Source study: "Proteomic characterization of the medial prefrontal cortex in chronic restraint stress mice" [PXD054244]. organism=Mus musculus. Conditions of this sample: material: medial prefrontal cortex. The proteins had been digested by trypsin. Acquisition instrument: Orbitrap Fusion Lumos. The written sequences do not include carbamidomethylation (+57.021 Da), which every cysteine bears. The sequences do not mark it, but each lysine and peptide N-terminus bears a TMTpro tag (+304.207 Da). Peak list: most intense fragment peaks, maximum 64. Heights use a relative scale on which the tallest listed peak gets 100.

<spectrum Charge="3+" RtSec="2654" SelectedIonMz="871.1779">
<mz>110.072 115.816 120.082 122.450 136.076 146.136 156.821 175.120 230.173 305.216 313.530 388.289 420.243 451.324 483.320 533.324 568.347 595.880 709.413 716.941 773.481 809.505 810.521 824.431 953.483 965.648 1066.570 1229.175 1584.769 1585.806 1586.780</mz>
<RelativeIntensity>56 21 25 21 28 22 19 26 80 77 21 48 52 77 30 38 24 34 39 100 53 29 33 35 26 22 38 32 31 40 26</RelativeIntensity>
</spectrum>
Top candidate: DIKPQLELIEDEEK (99%)
Molecular formula: C98[13C]21H198N20[15N]6O37; Monoisotopic mass: 2610.4938 Da; Precursor error: +6.9 ppm; Explained intensity: 52%; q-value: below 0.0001; Protein's organism: Mus musculus; Precursor neutral mass: 2610.512 Da
Fragment annotation: intact tag 305.22, b1+ 420.24, y1+ 451.32, b3++ 483.32, b2+ 533.32, b5++ 595.88, y3+ 709.41, b7++ 716.94, b8++ 773.48, y4+ 824.43, y5+ 953.48, b3+ 965.65, y6+ 1066.57